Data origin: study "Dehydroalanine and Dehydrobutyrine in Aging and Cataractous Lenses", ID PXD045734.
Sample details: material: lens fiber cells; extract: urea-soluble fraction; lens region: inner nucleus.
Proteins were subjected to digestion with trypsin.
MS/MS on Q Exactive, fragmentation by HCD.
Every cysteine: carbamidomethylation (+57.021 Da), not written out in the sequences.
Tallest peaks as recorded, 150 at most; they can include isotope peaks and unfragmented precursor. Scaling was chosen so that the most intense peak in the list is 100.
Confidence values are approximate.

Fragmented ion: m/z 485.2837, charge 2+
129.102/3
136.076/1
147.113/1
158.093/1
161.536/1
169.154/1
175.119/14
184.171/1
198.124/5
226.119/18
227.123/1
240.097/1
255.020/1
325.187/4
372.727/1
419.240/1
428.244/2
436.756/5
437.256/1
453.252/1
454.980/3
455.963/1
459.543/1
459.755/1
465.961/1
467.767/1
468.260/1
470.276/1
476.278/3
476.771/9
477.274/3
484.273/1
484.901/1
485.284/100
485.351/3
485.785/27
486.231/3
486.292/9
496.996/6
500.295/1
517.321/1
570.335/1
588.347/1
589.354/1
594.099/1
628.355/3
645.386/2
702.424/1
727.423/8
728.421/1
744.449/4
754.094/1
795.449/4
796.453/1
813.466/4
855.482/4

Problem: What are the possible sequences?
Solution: PQVQSVRR
Assignment confidence: high, 99%

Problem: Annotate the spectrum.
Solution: 158.093 y1-NH3; 175.119 y1; 198.124 a2; 226.119 b2; 227.123 b2 M+1; 325.187 b3; 372.727 y6 2+; 428.244 y7-NH3 2+; 436.756 y7 2+; 437.256 y7 2+ M+1; 476.278 parent-H2O 2+; 476.771 parent-NH3 2+; 477.274 parent-NH3 2+ M+1; 485.284 parent 2+; 485.785 parent 2+ M+1; 486.292 parent 2+ M+2; 500.295 y4-NH3; 517.321 y4; 628.355 y5-NH3; 645.386 y5; 727.423 y6-NH3; 728.421 y6-NH3 M+1; 744.449 y6; 795.449 b7; 796.453 b7 M+1; 855.482 y7-NH3

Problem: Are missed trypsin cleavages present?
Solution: Yes: after R7 (1 in all).